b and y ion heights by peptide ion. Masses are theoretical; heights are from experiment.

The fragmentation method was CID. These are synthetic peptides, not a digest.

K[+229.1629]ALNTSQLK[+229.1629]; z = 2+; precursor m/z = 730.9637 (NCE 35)
    328.718 [3.6] "b4++"
    376.276 [100.0] "y1"
    403.253 [7.1] "y5++"
    429.302 [25.0] "b2"
    460.274 [3.6] "y6++"
    486.787 [7.1] "b7++"
    489.360 [50.0] "y2"
    542.386 [35.7] "b3"
    543.329 [17.9] "b8++"
    552.335 [7.1] "y8++"
    617.418 [50.0] "y3"
    656.429 [50.0] "b4"
    704.450 [82.1] "y4"
    757.477 [14.3] "b5"
    805.498 [42.8] "y5"
    844.509 [10.7] "b6"
    919.541 [50.0] "y6"
    972.568 [50.0] "b7"
    1032.625 [46.4] "y7"
    1085.652 [82.1] "b8"
    1103.662 [46.4] "y8"

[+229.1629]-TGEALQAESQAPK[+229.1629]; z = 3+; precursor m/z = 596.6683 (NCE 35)
    376.276 [6.5] "y1"
    473.328 [100.0] "y2"
    517.282 [2.2] "b3"
    544.366 [28.3] "y3"
    588.319 [6.5] "b4"
    672.424 [4.3] "y4"
    701.403 [6.5] "b5"
    759.456 [2.2] "y5"
    829.462 [8.7] "b6"
    900.499 [4.3] "b7"
    1029.541 [4.3] "b8"

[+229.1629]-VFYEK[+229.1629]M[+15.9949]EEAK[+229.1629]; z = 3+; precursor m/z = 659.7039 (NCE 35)
    288.681 [3.1] "y3++"
    329.239 [60.0] "b1"
    376.276 [20.0] "y1"
    447.313 [73.8] "y2"
    476.307 [36.9] "b2"
    563.339 [66.2] "b5++"
    576.355 [52.3] "y3"
    605.349 [100.0] "y6++"
    636.857 [20.0] "b6++"
    669.871 [29.2] "y7++"
    701.378 [60.0] "b7++"
    705.398 [26.1] "y4"
    751.402 [50.8] "y8++"
    765.899 [66.2] "b8++"
    768.413 [64.6] "b4"
    801.418 [13.8] "b9++"
    824.936 [96.9] "y9++"
    852.433 [12.3] "y5"
    1125.671 [1.5] "b5"
    1209.691 [1.5] "y6"
    1601.829 [3.1] "b9"

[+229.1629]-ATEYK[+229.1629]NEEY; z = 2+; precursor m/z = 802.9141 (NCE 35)
    301.207 [8.0] "b1"
    402.255 [5.0] "b2"
    526.313 [14.0] "b5++"
    531.298 [16.0] "b3"
    583.335 [13.0] "b6++"
    647.856 [62.0] "b7++"
    694.361 [5.0] "b4"
    712.377 [100.0] "b8++"
    911.467 [10.0] "y5"
    1051.619 [2.0] "b5"
    1074.531 [21.0] "y6"
    1203.573 [5.0] "y7"
    1304.621 [14.0] "y8"

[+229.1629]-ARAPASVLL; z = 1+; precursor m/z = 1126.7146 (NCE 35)
    457.308 [60.4] "b2"
    528.346 [29.7] "b3"
    599.376 [8.8] "y6"
    625.398 [3.3] "b4"
    670.413 [7.7] "y7"
    696.435 [15.4] "b5"
    783.467 [16.5] "b6"
    826.515 [17.6] "y8"
    882.536 [41.7] "b7"
    995.620 [100.0] "b8"

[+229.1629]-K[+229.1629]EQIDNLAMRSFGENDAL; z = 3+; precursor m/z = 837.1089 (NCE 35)
    358.739 [11.8] "b2++"
    422.768 [17.6] "b3++"
    479.310 [11.8] "b4++"
    536.824 [100.0] "b5++"
    587.428 [5.9] "b1"
    593.845 [35.3] "b6++"
    650.387 [35.3] "b7++"
    685.906 [41.2] "b8++"
    716.471 [5.9] "b2"
    751.426 [17.6] "b9++"
    765.341 [23.5] "y7"
    872.993 [11.8] "b11++"
    946.527 [23.5] "b12++"
    975.038 [11.8] "b13++"
    1008.474 [11.8] "y9"
    1039.559 [41.2] "b14++"
    1072.640 [11.8] "b5"
    1096.580 [23.5] "b15++"
    1139.515 [11.8] "y10"
    1154.094 [47.1] "b16++"
    1189.612 [23.5] "b17++"
    1210.552 [17.6] "y11"
    1437.679 [23.5] "y13"